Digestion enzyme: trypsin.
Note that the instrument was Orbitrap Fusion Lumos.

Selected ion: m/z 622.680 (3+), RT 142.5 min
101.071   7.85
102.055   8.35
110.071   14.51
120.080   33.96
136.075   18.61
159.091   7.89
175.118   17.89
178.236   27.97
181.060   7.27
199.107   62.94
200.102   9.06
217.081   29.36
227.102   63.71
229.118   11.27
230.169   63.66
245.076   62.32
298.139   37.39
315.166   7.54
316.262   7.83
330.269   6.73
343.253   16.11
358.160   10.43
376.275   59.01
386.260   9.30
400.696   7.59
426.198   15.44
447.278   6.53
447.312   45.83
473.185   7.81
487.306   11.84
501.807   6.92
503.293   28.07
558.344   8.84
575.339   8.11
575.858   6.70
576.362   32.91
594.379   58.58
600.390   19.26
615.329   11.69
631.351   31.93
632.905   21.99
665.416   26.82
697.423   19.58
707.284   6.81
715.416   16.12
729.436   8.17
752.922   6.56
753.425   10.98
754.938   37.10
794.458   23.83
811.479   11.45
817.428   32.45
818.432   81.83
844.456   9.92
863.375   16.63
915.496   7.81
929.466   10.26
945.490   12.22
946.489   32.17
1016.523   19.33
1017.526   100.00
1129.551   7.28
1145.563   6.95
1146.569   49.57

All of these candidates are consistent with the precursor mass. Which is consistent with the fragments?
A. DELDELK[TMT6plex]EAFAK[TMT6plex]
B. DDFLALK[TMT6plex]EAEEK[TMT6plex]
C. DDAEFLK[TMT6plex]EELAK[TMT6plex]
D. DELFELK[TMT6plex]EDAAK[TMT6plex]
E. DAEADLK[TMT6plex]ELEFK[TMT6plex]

Result: A, DELDELK[TMT6plex]EAFAK[TMT6plex]. Totals of matched b and y ions: 13 for A, 1 for B, 2 for C, 6 for D and 1 for E.

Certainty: secure, 99%
Peak assignments: {"230.169": "cleaved tag", "245.076": "b2", "376.275": "y1", "594.379": "y3", "447.312": "y2", "754.938": "y9²⁺", "120.080": "imm(F)", "576.362": "y6²⁺", "217.081": "a2", "665.416": "y4", "794.458": "y5", "632.905": "y7²⁺", "697.423": "y8²⁺", "600.390": "ELK[TMT6plex] internal", "715.416": "DELK[TMT6plex] internal", "811.479": "y10²⁺", "358.160": "b3", "558.344": "K[TMT6plex]EA internal", "102.055": "imm(E)", "729.436": "ELK[TMT6plex]E internal", "473.185": "b4"}